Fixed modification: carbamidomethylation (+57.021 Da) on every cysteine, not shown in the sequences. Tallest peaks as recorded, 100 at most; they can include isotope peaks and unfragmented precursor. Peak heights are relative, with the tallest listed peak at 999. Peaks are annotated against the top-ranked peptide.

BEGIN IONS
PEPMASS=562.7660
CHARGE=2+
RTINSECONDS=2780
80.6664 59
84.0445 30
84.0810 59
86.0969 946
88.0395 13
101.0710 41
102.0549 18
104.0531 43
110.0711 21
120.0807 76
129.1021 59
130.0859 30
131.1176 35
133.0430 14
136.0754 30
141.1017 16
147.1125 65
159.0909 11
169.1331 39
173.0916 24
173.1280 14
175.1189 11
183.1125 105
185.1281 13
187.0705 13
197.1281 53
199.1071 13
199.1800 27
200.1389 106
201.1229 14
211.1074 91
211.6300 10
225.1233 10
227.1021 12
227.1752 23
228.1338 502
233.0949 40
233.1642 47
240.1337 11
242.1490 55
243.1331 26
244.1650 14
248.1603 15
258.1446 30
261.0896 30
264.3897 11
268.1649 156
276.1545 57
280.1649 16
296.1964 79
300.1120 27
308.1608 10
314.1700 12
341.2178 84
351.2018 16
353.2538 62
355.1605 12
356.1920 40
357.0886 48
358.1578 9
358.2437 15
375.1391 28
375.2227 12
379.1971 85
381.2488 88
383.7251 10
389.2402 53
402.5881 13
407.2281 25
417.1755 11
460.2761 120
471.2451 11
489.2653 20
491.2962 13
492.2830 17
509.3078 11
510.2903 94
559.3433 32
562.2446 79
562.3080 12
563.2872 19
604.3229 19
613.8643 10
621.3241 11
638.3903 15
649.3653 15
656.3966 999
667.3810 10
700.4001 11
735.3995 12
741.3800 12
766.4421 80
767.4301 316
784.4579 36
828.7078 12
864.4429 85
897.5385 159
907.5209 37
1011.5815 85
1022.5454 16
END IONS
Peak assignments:
147.1125 → y1 +K
375.2227 → y3 +DL
489.2653 → y4 +N
735.3995 → y6 +FV
864.4429 → y7 +E
261.0896 → b2 +ME
129.1021 → y1-H2O
130.0859 → y1-NH3
233.0949 → a2
84.0445 → imm E-H2O
84.0810 → imm K-NH3
86.0969 → imm L/I
88.0395 → imm D
102.0549 → imm E
104.0531 → imm M
120.0807 → imm F
Candidate: MEEFVNDLK (confidence 99%)
PTMs: none; Theoretical neutral mass: 1123.5220 Da; Precursor error: -4.0 ppm; Backbone bonds with an ion: 5 of 8; Source protein: arginine--tRNA ligase (A0A3Q0KM63); Location: 145-153; Measured neutral mass: 1123.517 Da; Order taken from the database: M1-E2, F4-V5, D7-L8
Probable co-eluting peptide: INIQPVALEK (2+), giving b2 228.1338, y2 276.1545, b3 341.2178, y3 389.2402, y4 460.2761, y5 559.3433, y6 656.3966, y7 784.4579, y8 897.5385, y9 1011.5815

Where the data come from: The sample material stems from Schistosoma mansoni. Sample conditions: material: esophageal fragment of adult worm; time: adult, 45 days after mouse infection. Cleavage enzyme: trypsin. MS/MS acquired on Q Exactive HF.